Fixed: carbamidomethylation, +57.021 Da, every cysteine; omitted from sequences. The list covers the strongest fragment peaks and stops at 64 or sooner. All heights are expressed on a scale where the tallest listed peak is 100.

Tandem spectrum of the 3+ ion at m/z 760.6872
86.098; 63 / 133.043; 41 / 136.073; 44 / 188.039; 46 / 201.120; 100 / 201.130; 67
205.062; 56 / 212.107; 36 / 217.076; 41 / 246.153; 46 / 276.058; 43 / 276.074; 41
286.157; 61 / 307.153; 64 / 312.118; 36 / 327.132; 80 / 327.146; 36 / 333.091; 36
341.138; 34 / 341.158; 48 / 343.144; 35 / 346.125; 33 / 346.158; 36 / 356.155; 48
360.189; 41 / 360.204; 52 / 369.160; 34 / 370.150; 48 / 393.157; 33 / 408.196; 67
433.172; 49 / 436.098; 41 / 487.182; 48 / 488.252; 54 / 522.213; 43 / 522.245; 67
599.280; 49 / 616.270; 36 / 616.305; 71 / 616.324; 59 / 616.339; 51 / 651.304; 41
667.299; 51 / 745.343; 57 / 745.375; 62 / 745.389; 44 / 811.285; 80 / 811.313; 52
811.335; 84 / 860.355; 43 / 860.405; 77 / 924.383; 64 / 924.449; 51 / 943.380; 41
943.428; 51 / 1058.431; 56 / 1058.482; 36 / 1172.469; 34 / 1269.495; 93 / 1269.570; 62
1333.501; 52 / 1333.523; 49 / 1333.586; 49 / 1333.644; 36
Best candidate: DIGM[+15.9949]LNTSVPNDM[+15.9949]DEQQNAR
Posterior probability: 90%
Modified residues: oxidation on M4 and oxidation on M13 | Elemental formula: C89H146N28O38S2 | Theoretical neutral mass: 2278.9794 Da | Error: +26.4 ppm | Matched intensity: 29% | Backbone bonds with an ion: 8 of 19 | Neutral mass: 2279.040 Da | Residues the ladder does not order: D1-M4, L5-V9, P10-M13, A19-R20
Annotation: {"a(2)": 201.120, "int PND": 327.132, "y(7)": 860.405, "y(16)^2": 924.383, "imm(L/I)": 86.098, "y(5)": 616.324, "y(6)": 745.343, "y(9)-CH4SO": 1058.431, "y(4)": 488.252, "y(3)": 360.204, "y(11)^2": 667.299, "b(4)": 433.172, "y(5)-NH3": 599.280, "y(11)": 1333.523, "y(2)": 246.153, "y(10)-CH4SO": 1172.469}

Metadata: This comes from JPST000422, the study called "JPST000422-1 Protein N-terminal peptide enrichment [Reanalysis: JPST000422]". Sample conditions: run type: fraction series; organism: Homo sapiens; strain: HEK293T; material: cells; extract: TrypN digest, SCX salt gradient fractionation; fraction: SCX fraction 15. Proteins were subjected to digestion with trypsin. Which instrument? Orbitrap Fusion Lumos.